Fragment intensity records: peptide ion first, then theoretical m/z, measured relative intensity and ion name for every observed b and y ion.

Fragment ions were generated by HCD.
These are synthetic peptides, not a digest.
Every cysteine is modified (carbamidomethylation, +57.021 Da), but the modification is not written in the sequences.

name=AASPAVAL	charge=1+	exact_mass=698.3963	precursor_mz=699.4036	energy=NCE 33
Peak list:
{132.102, 2} (y1+),{143.081, 9} (b2+),{203.139, 12} (y2+),{230.114, 24} (b3+),{302.207, 19} (y3+),{327.166, 34} (b4+),
{373.245, 4} (y4+),{398.203, 95} (b5+),{470.297, 100} (y5+),{497.272, 68} (b6+),{557.329, 9} (y6+),{568.309, 21} (b7+)
//

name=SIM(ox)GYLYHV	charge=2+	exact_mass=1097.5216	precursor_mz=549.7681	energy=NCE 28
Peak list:
{118.086, 41} (y1+),{201.123, 69} (b2+),{255.145, 60} (y2+),{348.159, 18} (b3+),{376.192, 76} (y6++),{418.208, 53} (y3+),
{449.710, 39} (y7++),{506.252, 16} (y8++),{531.293, 29} (y4+),{694.356, 17} (y5+),{751.377, 73} (y6+),{898.413, 100} (y7+)
//

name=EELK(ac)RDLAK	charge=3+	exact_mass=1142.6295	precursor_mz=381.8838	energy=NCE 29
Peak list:
{147.113, 61} (y1+),{218.150, 27} (y2+),{259.092, 3} (b2+),{301.685, 59} (y5++),{331.234, 22} (y3+),{386.737, 100} (y6++),
{443.279, 85} (y7++),{446.261, 10} (y4+),{507.801, 10} (y8++),{602.362, 6} (y5+),{772.468, 3} (y6+)
//

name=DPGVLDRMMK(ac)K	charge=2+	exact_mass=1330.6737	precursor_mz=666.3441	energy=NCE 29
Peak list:
{147.113, 3} (y1+),{213.087, 2} (b2+),{270.108, 5} (b3+),{317.218, 4} (y2+),{369.177, 3} (b4+),{482.261, 2} (b5+),
{531.794, 1} (y8++),{560.304, 6} (y9++),{593.291, 2} (b10++),{608.831, 100} (y10++),{735.400, 3} (y5+),{850.427, 3} (y6+),
{963.511, 8} (y7+),{1015.470, 2} (b9+),{1062.580, 1} (y8+),{1119.601, 3} (y9+),{1185.575, 2} (b10+)
//

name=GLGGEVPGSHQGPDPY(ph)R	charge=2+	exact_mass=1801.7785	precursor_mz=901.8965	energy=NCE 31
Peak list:
{171.113, 2} (b2+),{175.119, 7} (y1+),{285.156, 1} (b4+),{414.198, 14} (b5+),{513.267, 15} (b6+),{515.201, 100} (y3+),
{597.240, 2} (y10++),{645.767, 88} (y11++),{695.301, 24} (y12++),{727.281, 5} (y5+),{754.373, 2} (b9+),{784.303, 24} (y6+),
{788.333, 5} (y14++),{816.844, 18} (y15++),{891.432, 7} (b10+),{912.361, 2} (y7+),{1019.490, 9} (b11+),{1049.420, 10} (y8+),
{1076.512, 4} (b12+),{1136.452, 4} (y9+),{1193.474, 10} (y10+),{1288.592, 30} (b14+),{1290.526, 95} (y11+)
//

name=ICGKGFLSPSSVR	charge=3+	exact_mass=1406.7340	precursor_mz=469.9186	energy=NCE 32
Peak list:
{175.119, 11} (y1+),{273.156, 42} (y5++),{274.122, 10} (b2+),{274.187, 2} (y2+),{316.672, 4} (y6++),{331.143, 1} (b3+),
{361.219, 9} (y3+),{448.251, 38} (y4+),{459.238, 3} (b4+),{516.260, 1} (b5+),{539.306, 7} (y10++),{545.304, 100} (y5+),
{567.817, 5} (y11++),{632.336, 43} (y6+),{647.832, 25} (y12++),{663.328, 13} (b6+),{745.420, 13} (y7+),{776.412, 4} (b7+),
{863.444, 2} (b8+),{892.489, 6} (y8+),{949.510, 22} (y9+),{1077.605, 1} (y10+)
//

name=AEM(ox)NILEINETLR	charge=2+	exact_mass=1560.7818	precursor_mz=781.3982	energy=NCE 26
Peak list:
{175.119, 3} (y1+),{201.087, 3} (b2+),{288.203, 2} (y2+),{348.122, 7} (b3+),{389.251, 4} (y3+),{462.165, 12} (b4+),
{518.293, 3} (y4+),{575.249, 26} (b5+),{632.336, 20} (y5+),{681.358, 8} (y11++),{688.333, 6} (b6+),{745.420, 24} (y6+),
{817.376, 4} (b7+),{874.463, 40} (y7+),{930.460, 3} (b8+),{987.547, 100} (y8+),{1100.631, 10} (y9+),{1214.674, 18} (y10+),
{1361.709, 2} (y11+)
//

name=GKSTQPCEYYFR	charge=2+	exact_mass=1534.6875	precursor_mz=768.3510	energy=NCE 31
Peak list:
{175.119, 6} (y1+),{186.124, 18} (b2+),{273.156, 5} (b3+),{322.187, 3} (y2+),{374.203, 4} (b4+),{485.251, 7} (y3+),
{502.262, 7} (b5+),{517.724, 5} (y7++),{648.314, 8} (y4+),{739.840, 2} (y11++),{759.345, 4} (b7+),{777.357, 3} (y5+),
{937.387, 4} (y6+),{1034.440, 100} (y7+),{1162.499, 12} (y8+),{1263.546, 12} (y9+),{1350.578, 23} (y10+)
//

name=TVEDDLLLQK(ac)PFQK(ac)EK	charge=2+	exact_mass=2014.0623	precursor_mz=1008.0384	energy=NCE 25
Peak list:
{147.113, 2} (y1+),{201.123, 5} (b2+),{276.155, 5} (y2+),{330.166, 1} (b3+),{445.193, 3} (b4+),{446.261, 15} (y3+),
{560.220, 9} (b5+),{574.320, 7} (y4+),{615.348, 1} (y9++),{673.304, 16} (b6+),{721.388, 4} (y5+),{786.388, 20} (b7+),
{818.441, 100} (y6+),{899.472, 14} (b8+),{907.980, 2} (y14++),{988.546, 57} (y7+),{1027.531, 8} (b9+),{1116.605, 50} (y8+),
{1197.636, 24} (b10+),{1229.689, 63} (y9+),{1342.773, 26} (y10+),{1455.857, 5} (y11+),{1685.911, 3} (y13+)
//

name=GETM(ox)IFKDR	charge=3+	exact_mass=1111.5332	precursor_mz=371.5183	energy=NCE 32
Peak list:
{175.119, 82} (y1+),{187.071, 21} (b2+),{209.624, 3} (y3++),{283.158, 13} (y4++),{290.146, 32} (y2+),{339.700, 14} (y5++),
{413.218, 13} (y6++),{418.241, 50} (y3+),{463.742, 10} (y7++),{565.309, 100} (y4+),{678.393, 70} (y5+),{825.429, 1} (y6+)
//

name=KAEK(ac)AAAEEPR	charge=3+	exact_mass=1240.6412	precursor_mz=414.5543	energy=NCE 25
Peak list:
{175.119, 6} (y1+),{200.139, 3} (b2+),{250.147, 28} (b4++),{272.172, 51} (y2+),{285.666, 27} (b5++),{301.151, 9} (y5++),
{321.184, 14} (b6++),{329.182, 3} (b3+),{336.669, 3} (y6++),{356.703, 3} (b7++),{401.214, 30} (y3+),{499.287, 70} (b4+),
{530.257, 82} (y4+),{570.325, 74} (b5+),{601.294, 100} (y5+),{641.362, 54} (b6+),{672.331, 32} (y6+),{712.399, 13} (b7+),
{743.368, 5} (y7+),{841.441, 5} (b8+)
//

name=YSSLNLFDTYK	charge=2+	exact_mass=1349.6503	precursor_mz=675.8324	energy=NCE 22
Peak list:
{147.113, 9} (y1+),{251.103, 74} (b2+),{310.176, 9} (y2+),{338.135, 16} (b3+),{411.224, 16} (y3+),{450.727, 3} (y7++),
{451.219, 9} (b4+),{507.269, 2} (y8++),{526.251, 28} (y4+),{550.785, 14} (y9++),{565.262, 10} (b5+),{594.301, 7} (y10++),
{673.319, 83} (y5+),{678.346, 11} (b6+),{786.403, 39} (y6+),{825.414, 4} (b7+),{900.446, 89} (y7+),{940.441, 4} (b8+),
{1013.530, 27} (y8+),{1041.489, 2} (b9+),{1100.562, 100} (y9+),{1187.594, 36} (y10+),{1204.552, 1} (b10+)
//

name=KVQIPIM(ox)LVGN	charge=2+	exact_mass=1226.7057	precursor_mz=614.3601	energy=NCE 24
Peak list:
{133.061, 21} (y1+),{190.082, 46} (y2+),{228.171, 2} (b2+),{289.151, 18} (y3+),{356.229, 8} (b3+),{402.235, 8} (y4+),
{413.746, 43} (b7++),{469.313, 100} (b4+),{470.288, 50} (b8++),{519.823, 50} (b9++),{548.333, 15} (b10++),{549.270, 7} (y5+),
{566.366, 1} (b5+),{679.450, 11} (b6+),{759.407, 64} (y7+),{826.486, 27} (b7+),{872.491, 7} (y8+),{939.570, 42} (b8+),
{1000.550, 2} (y9+),{1038.638, 47} (b9+),{1095.659, 16} (b10+)
//

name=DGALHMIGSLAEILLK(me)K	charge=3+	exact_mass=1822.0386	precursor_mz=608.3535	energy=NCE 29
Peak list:
{147.113, 14} (y1+),{173.056, 19} (b2+),{244.093, 51} (b3+),{258.199, 2} (y4++),{289.223, 24} (y2+),{314.741, 23} (y5++),
{357.177, 7} (b4+),{369.684, 2} (b7++),{379.263, 18} (y6++),{402.307, 45} (y3+),{414.781, 51} (y7++),{441.711, 21} (b9++),
{471.323, 18} (y8++),{494.236, 28} (b5+),{498.253, 22} (b10++),{514.839, 7} (y9++),{515.392, 80} (y4+),{533.771, 24} (b11++),
{543.350, 17} (y10++),{598.292, 27} (b12++),{599.892, 21} (y11++),{625.276, 27} (b6+),{628.476, 80} (y5+),{654.834, 10} (b13++),
{665.412, 44} (y12++),{711.376, 3} (b14++),{733.942, 98} (y13++),{738.360, 28} (b7+),{757.518, 100} (y6+),{790.484, 20} (y14++),
{795.382, 20} (b8+),{826.002, 7} (y15++),{828.555, 93} (y7+),{882.414, 70} (b9+),{941.639, 10} (y8+),{995.498, 26} (b10+),
{1066.535, 24} (b11+),{1085.693, 15} (y10+),{1195.578, 33} (b12+),{1198.777, 5} (y11+),{1308.662, 6} (b13+)
//